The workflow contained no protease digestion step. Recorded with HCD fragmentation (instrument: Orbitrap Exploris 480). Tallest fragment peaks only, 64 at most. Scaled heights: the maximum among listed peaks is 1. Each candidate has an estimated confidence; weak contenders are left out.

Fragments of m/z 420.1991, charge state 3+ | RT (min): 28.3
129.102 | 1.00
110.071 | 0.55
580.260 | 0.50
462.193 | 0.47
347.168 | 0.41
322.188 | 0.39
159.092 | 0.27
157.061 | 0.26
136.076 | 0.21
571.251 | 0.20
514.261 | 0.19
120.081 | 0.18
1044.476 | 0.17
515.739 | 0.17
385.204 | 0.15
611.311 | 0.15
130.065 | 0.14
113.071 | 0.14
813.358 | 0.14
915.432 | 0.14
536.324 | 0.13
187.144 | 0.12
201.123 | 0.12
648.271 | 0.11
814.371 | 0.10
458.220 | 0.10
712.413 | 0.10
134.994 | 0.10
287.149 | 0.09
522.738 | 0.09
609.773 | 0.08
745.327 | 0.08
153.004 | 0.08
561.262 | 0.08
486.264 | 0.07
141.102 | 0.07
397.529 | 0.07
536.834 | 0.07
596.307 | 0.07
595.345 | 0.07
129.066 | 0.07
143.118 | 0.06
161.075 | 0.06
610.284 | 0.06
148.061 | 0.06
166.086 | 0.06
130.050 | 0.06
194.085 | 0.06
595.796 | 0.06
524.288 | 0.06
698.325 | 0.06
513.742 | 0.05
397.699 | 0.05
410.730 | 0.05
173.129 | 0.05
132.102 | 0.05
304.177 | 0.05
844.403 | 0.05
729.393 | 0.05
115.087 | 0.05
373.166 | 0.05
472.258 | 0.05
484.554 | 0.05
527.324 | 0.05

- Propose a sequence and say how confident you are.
  VEREPWDGRD [99%]

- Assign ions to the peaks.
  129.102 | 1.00 [?]
110.071 | 0.55 [?]
580.260 | 0.50 [y(9)++]
462.193 | 0.47 [y(4)]
347.168 | 0.41 [y(3)]
322.188 | 0.39 [?]
159.092 | 0.27 [W immonium]
157.061 | 0.26 [?]
136.076 | 0.21 [?]
571.251 | 0.20 [y(9)-H2O++]
514.261 | 0.19 [b(4)]
120.081 | 0.18 [?]
1044.476 | 0.17 [?]
515.739 | 0.17 [y(8)++]
385.204 | 0.15 [?]
611.311 | 0.15 [b(5)]
130.065 | 0.14 [?]
113.071 | 0.14 [?]
813.358 | 0.14 [?]
915.432 | 0.14 [?]
536.324 | 0.13 [?]
187.144 | 0.12 [?]
201.123 | 0.12 [a(2)]
648.271 | 0.11 [y(5)]
814.371 | 0.10 [?]
458.220 | 0.10 [?]
712.413 | 0.10 [?]
134.994 | 0.10 [?]
287.149 | 0.09 [?]
522.738 | 0.09 [?]
609.773 | 0.08 [?]
745.327 | 0.08 [y(6)]
153.004 | 0.08 [?]
561.262 | 0.08 [?]
486.264 | 0.07 [a(4)]
141.102 | 0.07 [?]
397.529 | 0.07 [?]
536.834 | 0.07 [?]
596.307 | 0.07 [?]
595.345 | 0.07 [?]
129.066 | 0.07 [?]
143.118 | 0.06 [?]
161.075 | 0.06 [?]
610.284 | 0.06 [?]
148.061 | 0.06 [?]
166.086 | 0.06 [?]
130.050 | 0.06 [?]
194.085 | 0.06 [?]
595.796 | 0.06 [?]
524.288 | 0.06 [?]
698.325 | 0.06 [?]
513.742 | 0.05 [?]
397.699 | 0.05 [?]
410.730 | 0.05 [?]
173.129 | 0.05 [?]
132.102 | 0.05 [?]
304.177 | 0.05 [?]
844.403 | 0.05 [?]
729.393 | 0.05 [?]
115.087 | 0.05 [?]
373.166 | 0.05 [y(6)++]
472.258 | 0.05 [?]
484.554 | 0.05 [?]
527.324 | 0.05 [?]

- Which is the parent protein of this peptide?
  Protein disulfide-isomerase A6 (PDIA6, Q15084, Homo sapiens), residues 407 to 416.

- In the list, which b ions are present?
  b4 and b5.

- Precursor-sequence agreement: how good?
  That is an error of +1.3 ppm, since the calculated m/z is 420.1985.